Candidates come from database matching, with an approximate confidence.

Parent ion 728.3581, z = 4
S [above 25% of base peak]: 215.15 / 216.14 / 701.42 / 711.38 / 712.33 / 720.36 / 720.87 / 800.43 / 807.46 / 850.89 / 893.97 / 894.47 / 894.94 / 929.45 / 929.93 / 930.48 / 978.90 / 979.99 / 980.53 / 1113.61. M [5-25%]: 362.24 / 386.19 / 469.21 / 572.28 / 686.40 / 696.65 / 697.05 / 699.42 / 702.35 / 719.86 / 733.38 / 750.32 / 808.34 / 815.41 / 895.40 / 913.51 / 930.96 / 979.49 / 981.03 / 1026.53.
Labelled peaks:
215.15	a2
362.24	y3
686.40	y12++
720.36	b7
733.38	y6
750.32	y13++
807.46	b8
815.41	y14++
893.97	y16++
929.45	y17++
978.90	y18++
Possible peptides:
1. NKTSTTSSM[+15.9949]VASAEQPRGNVDEELSKK [high]
Formula: C117H200N36O48S | Calculated monoisotopic mass: 2909.4036 Da | Error: -0.1 ppm | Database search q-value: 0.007 | Protein match: Protein phosphatase inhibitor 2 (PPP1R2, P41236) | Residues: 17-43

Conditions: The origin of the sample is Homo sapiens. The digesting enzyme was trypsin. These are HCD spectra acquired on LTQ Orbitrap. The fragment scans are low resolution (about ±0.5 m/z).